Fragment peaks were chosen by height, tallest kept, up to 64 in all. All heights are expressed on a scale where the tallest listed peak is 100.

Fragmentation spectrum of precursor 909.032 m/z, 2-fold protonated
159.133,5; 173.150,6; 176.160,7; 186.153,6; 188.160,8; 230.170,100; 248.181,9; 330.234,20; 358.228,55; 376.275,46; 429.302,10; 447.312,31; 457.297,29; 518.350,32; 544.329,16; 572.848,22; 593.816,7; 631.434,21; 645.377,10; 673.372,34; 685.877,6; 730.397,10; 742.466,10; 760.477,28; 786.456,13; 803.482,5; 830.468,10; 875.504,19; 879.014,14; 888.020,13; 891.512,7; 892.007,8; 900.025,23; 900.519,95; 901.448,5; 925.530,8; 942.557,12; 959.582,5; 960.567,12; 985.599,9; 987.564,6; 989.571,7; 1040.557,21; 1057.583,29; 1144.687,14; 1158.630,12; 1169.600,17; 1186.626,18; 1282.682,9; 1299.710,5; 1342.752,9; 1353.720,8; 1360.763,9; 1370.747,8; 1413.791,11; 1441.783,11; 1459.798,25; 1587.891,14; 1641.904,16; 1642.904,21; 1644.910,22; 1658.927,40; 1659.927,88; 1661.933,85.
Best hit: (tmt)-QVSELRDEIAAK(tmt) (prob. 0.99)
Share of listed intensity explained: 64%; Backbone bonds with an ion: 11 of 11; Protein's organism: Drosophila melanogaster; Precursor neutral mass: 1816.049 Da; Residues the ladder does not order: none
Marked peaks:
  230.170 cleaved tag
  330.234 a1
  358.228 b1
  376.275 y1
  429.302 a2
  447.312 y2
  457.297 b2
  518.350 y3
  544.329 b3
  572.848 y8^2+
  593.816 b8^2+
  631.434 y4
  645.377 a4
  673.372 b4
  685.877 b10^2+
  742.466 y5-18
  760.477 y5
  786.456 b5
  875.504 y6
  900.025 prec-18^2+
  900.519 prec-17^2+
  925.530 b6-17
  942.557 b6
  1040.557 b7-17
  1057.583 b7
  1144.687 y8
  1158.630 a8
  1169.600 b8-17
  1186.626 b8
  1282.682 b9-17
  1299.710 b9
  1342.752 y10-18
  1353.720 b10-17
  1360.763 y10
  1370.747 b10
  1413.791 a11
  1441.783 b11

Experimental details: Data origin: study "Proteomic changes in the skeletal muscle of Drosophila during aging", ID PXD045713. Sampled organism(s): Drosophila melanogaster. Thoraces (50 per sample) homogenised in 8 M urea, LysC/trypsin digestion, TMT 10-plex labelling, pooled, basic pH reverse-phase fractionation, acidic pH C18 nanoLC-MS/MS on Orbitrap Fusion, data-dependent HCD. Conditions of this sample: run type: fraction series; strain: w1118; material: thorax (skeletal muscle), male; mixed conditions: age 1 week and 8 weeks; fraction: 11. The digesting enzyme was trypsin. Instrument and fragmentation method: Orbitrap Fusion, HCD.